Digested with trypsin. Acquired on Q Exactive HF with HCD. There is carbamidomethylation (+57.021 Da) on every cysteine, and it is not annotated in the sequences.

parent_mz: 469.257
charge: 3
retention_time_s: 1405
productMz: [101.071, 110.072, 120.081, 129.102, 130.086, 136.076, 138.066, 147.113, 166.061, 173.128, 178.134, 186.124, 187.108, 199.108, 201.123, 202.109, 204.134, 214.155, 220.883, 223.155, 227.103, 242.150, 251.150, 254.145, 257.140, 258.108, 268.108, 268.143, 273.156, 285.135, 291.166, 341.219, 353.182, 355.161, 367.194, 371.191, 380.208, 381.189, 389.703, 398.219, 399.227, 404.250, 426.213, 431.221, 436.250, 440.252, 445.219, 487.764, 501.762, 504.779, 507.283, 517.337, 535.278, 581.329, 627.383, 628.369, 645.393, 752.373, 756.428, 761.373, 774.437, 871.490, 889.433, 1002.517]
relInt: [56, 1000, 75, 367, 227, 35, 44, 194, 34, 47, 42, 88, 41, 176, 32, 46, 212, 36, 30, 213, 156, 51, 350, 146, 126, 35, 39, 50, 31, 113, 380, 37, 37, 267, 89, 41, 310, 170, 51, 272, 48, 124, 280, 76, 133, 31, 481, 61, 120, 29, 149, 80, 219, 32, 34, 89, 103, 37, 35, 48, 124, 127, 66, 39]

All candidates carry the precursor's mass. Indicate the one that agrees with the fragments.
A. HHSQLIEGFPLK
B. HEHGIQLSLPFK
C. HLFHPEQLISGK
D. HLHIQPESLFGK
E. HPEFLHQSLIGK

Best fit: C

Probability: 0.99
Peak annotations:
y1	147.11
y2	204.13
y3	291.17
y4	404.25
y5	517.34
y6	645.39
y7	774.44
y8	871.49
y8^2	436.25
y9^2	504.78
b2	251.15
b3	398.22
b4	535.28
b4^2	268.14
b6	761.37
b6^2	381.19
b7	889.43
b7^2	445.22
b8	1002.52
b8^2	501.76
y1-18	129.10
y1-17	130.09
y2-18	186.12
y2-17	187.11
y3-18	273.16
y6-18	627.38
y6-17	628.37
y7-18	756.43
b3-18	380.21
a2	223.16
a4	507.28
internal IS-28	173.13
internal PE-28	199.11
internal IS	201.12
internal QL-28	214.16
internal PE	227.10
internal QL	242.15
internal FH-28	257.14
internal EQ	258.11
internal FH	285.14
internal EQL-18	353.18
internal PEQ	355.16
internal EQL	371.19
internal PEQLI	581.33
immonium Q	101.07
immonium H	110.07
immonium F	120.08